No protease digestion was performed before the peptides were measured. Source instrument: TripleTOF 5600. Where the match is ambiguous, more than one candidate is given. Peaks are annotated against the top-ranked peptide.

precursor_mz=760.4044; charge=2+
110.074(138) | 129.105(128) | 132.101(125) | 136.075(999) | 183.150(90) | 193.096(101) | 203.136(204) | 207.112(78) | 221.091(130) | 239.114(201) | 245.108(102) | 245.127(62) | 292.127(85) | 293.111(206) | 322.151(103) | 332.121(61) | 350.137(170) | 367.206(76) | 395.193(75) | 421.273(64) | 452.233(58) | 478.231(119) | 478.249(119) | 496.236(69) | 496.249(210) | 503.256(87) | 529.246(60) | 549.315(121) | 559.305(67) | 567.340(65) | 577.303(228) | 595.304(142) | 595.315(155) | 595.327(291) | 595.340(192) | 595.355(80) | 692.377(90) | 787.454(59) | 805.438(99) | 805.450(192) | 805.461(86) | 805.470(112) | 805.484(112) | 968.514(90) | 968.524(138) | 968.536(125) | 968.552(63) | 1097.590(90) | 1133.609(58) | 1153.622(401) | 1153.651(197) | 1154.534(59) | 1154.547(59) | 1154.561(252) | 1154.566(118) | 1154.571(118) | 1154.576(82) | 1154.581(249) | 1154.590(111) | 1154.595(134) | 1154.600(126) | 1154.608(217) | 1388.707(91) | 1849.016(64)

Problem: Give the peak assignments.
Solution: 132.101 y1 +L, 203.136 y2 +A, 395.193 b4, 496.249 b5 +T, 595.315 b6 +V, 692.377 b7 +P, 805.461 b8 +I, 968.524 b9 +Y, 1097.590 b10 +E, 1154.581 b11 +G, 1388.707 b13 +YA, 478.249 b5-H2O, 577.303 b6-H2O, 787.454 b8-H2O, 129.105 a2, 367.206 a4, 292.127 internal GYA, 332.121 internal YEG-H2O, 350.137 internal YEG, 503.256 internal PIYE, 110.074 imm H, 136.075 imm Y

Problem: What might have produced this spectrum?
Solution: GVTHTVPIYEGYAL (0.99)

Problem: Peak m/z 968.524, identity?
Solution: The signal at m/z 968.524 is annotated b9: the first 9 residues (GVTHTVPIY), charge 1+.

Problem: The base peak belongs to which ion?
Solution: m/z: 136.075 | Ion: imm Y | Description: the immonium ion of tyrosine

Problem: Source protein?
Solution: Actin, cytoplasmic 2 (ACTG1, P63261), residues 158 to 171; the same sequence is also encoded elsewhere (other genes: 1).